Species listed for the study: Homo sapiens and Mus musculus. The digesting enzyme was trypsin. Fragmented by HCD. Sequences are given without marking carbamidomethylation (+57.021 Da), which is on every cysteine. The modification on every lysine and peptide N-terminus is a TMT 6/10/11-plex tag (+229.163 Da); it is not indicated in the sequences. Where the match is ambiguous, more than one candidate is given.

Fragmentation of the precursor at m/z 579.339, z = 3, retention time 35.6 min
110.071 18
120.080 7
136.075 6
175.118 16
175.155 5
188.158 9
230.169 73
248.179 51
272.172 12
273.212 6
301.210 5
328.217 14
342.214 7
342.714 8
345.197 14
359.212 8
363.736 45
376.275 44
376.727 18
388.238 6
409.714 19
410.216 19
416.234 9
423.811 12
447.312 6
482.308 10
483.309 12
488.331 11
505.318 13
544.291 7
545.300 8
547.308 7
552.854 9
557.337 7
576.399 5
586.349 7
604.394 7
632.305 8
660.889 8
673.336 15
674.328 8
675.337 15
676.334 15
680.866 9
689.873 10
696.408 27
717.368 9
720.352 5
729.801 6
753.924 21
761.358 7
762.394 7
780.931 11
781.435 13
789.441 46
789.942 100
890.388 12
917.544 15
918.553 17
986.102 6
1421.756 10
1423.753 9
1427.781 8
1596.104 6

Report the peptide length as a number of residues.
The peptide is 9 residues long.

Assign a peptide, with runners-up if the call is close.
DASEEELKK
Estimated confidence: 99%

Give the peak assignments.
intact tag: 230.169
b(1): 345.197
y(1): 376.275
a(2): 388.238
b(2): 416.234
y(3)++: 423.811
y(4)++: 488.331
y(5)++: 552.854
b(4): 632.305
y(7)++: 660.889
b(8)++: 680.866
y(8)++: 696.408
b(5): 761.358
b(6): 890.388

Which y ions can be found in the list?
y1, y3, y4, y5, y7 and y8.

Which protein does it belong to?
DnaJ homolog subfamily C member 21 (DNAJC21, Q5F1R6, Homo sapiens), residues 13 to 21; number of other genes with the same peptide: 1.

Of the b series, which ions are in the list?
b1, b2, b4, b5, b6 and b8.

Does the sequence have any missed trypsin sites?
1, on the C-terminal side of K8.